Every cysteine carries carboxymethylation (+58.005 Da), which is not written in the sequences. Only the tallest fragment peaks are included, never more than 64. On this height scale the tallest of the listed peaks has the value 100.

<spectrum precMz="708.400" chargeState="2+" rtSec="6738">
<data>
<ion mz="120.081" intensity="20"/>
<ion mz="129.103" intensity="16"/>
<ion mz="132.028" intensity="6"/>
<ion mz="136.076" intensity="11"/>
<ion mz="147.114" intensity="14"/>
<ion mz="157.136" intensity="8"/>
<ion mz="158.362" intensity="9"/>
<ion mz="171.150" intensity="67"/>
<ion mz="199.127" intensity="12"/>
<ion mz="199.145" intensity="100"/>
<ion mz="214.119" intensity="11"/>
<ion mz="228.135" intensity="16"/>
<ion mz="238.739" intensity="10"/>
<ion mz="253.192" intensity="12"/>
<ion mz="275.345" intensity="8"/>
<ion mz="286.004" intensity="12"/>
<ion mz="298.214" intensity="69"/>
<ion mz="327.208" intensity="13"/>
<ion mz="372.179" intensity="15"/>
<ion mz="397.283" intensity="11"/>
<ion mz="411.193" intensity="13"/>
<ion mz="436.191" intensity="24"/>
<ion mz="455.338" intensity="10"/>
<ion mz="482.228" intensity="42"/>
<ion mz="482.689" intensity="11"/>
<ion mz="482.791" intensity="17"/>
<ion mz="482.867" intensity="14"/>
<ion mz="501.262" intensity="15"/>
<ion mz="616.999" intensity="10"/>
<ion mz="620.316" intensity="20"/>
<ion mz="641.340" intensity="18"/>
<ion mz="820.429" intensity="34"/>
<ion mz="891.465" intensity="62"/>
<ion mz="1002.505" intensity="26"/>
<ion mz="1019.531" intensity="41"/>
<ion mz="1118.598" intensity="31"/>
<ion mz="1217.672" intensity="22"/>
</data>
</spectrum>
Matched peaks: y1-18 at 129.103, y1 at 147.114, a2 at 171.150, b2 at 199.145, int(VQ) at 228.135, b3 at 298.214, int(VVQ) at 327.208, b4 at 397.283, y3 at 436.191, y9-18^2 at 501.262, y5 at 620.316, y7 at 820.429, y8 at 891.465, y9-17 at 1002.505, y9 at 1019.531, y10 at 1118.598, y11 at 1217.672
Ranking:
1. VVVVQAISALCQK (confidence 99%)
Modifications: only the fixed ones | Formula: C62H110N16O19S | Explained intensity: 68% | Cleavages seen: 8 of 12 | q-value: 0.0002 | Residues whose order the peaks leave open: I7-S8, A9-L10, C11-Q12

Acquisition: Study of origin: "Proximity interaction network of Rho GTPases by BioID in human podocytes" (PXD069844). Sample organism: Homo sapiens. Conditions of this sample: material: immortalized podocytes, streptavidin pulldown; treatment: BioID bait Rac1; genotype: wild type. Proteins were digested with trypsin. Analysis was carried out on Orbitrap Fusion.